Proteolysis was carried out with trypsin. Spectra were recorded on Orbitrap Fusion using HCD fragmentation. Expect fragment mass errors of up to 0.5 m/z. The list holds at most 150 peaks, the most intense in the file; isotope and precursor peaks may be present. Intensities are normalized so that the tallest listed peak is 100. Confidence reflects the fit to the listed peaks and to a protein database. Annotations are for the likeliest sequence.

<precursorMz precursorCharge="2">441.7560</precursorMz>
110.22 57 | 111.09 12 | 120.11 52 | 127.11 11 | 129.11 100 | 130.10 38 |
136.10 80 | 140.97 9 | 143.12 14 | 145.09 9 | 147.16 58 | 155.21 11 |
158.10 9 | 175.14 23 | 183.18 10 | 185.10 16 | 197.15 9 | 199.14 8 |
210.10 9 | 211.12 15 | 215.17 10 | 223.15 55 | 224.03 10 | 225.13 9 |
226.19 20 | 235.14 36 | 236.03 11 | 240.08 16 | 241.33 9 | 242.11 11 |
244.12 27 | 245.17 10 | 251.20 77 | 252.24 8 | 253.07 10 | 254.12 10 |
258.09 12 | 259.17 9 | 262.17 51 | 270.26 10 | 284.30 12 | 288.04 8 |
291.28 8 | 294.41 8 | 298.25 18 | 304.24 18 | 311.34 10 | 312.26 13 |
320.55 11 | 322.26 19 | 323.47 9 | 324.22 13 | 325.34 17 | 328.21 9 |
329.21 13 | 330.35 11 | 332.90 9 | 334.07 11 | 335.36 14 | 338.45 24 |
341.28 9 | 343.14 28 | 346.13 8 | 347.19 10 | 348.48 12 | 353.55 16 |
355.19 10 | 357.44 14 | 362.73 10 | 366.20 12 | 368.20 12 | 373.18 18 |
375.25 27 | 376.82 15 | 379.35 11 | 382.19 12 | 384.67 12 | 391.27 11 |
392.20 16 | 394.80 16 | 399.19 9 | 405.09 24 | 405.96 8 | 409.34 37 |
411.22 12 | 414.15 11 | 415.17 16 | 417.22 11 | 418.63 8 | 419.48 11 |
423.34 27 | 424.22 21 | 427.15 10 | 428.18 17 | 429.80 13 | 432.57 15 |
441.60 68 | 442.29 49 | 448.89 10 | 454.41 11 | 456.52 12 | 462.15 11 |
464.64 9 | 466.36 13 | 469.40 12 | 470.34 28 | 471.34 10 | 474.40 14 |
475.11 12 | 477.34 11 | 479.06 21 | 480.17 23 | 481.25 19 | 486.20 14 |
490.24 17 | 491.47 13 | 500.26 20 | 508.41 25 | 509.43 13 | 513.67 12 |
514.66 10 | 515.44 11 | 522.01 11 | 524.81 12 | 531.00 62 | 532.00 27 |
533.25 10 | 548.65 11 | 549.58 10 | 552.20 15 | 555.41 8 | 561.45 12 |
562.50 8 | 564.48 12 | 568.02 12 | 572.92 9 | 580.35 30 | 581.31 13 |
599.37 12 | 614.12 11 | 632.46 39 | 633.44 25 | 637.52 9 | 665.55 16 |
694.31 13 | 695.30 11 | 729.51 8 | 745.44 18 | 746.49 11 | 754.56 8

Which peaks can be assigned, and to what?
147.16 y1 +K
262.17 y2 +D
375.25 y3 +L
474.40 y4 +V
561.45 y5 +S
632.46 y6 +A
745.44 y7 +L
251.20 b2 +HL
322.26 b3 +A
409.34 b4 +S
508.41 b5 +V
129.11 y1-H2O
304.24 b3-H2O
391.27 b4-H2O
223.15 a2

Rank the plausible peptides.
HLASVLDK (prob. 0.99)